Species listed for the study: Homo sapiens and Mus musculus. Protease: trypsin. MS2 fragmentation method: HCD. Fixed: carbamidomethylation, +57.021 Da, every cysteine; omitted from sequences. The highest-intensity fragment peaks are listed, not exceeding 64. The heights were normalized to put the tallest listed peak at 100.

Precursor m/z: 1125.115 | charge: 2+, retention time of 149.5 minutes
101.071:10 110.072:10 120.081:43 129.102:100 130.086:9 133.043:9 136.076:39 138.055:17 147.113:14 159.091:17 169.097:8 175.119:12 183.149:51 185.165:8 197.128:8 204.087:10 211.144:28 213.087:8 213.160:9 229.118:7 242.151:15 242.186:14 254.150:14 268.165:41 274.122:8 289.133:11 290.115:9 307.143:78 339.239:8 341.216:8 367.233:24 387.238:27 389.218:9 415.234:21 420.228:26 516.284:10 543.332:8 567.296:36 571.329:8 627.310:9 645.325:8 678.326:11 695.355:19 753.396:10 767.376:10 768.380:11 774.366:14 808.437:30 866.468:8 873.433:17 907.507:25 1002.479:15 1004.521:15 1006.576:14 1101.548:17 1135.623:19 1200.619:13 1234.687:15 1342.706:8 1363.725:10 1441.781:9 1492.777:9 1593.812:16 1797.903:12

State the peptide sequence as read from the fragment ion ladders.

A neutral mass of 2248.215 Da follows from the precursor at m/z 1125.115 with charge 2+.

y series, read from the C-terminus, beginning at water plus a proton (19.018):
y1 147.113: +128.095 = K
y2 307.143: +160.030 = C(+57.02)
y3 420.228: +113.085 = L/I
y4 567.296: +147.068 = F
y5 695.355: +128.059 = Q
y6 808.437: +113.082 = L/I
y7 907.507: +99.070 = V
y8 1006.576: +99.069 = V
y9 1135.623: +129.047 = E
y10 1234.687: +99.064 = V
y11 1363.725: +129.038 = E
y12 1492.777: +129.052 = E
y13 1593.812: +101.035 = T
y15 1797.903: +204.091 = a gap that may be F + G (this step gives no order)
Spacing between the final y ion and MH+: 451.32 = a gap of unknown composition

The b ions, taken from the N-terminus, build up from a proton (1.007):
b2 242.186: +241.179 = a gap that may be K + L/I (this step gives no order)
b3 339.239: +97.053 = P
b? 1441.781: +1102.542 = a gap of unknown composition

From b 339.239, y 1797.903 and the neutral mass: 113.09 = L/I

From these steps alone: [241.179 Da]PL[204.091 Da]TEEVEVVLQFLCK. I and L are not distinguished.

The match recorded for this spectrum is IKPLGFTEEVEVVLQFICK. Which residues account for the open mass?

IK weighs 241.179, for the gap of 241.179.
GF weighs 204.090, for the gap of 204.091.
Whole peptide: calculated 2248.218 Da, measured 2248.215.

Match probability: 0.99
Matched peaks: 147.11 [y1]; 307.14 [y2]; 420.23 [y3]; 567.30 [y4]; 695.36 [y5]; 808.44 [y6]; 907.51 [y7]; 1006.58 [y8]; 1135.62 [y9]; 1234.69 [y10]; 1363.73 [y11]; 1492.78 [y12]; 1593.81 [y13]; 1797.90 [y15]; 1004.52 [y17^2]; 242.19 [b2]; 339.24 [b3]; 1441.78 [b13]; 129.10 [y1-H2O]; 130.09 [y1-NH3]; 289.13 [y2-H2O]; 290.12 [y2-NH3]; 678.33 [y5-NH3]; 268.17 [int(PLG)]; 341.22 [int(VLQ)]; 389.22 [int(LQF)]; 415.23 [int(PLGF)]; 516.28 [int(PLGFT)]; 645.33 [int(PLGFTE)]; 101.07 [Imm-Q]; 120.08 [Imm-F]; 133.04 [Imm-C(cam)]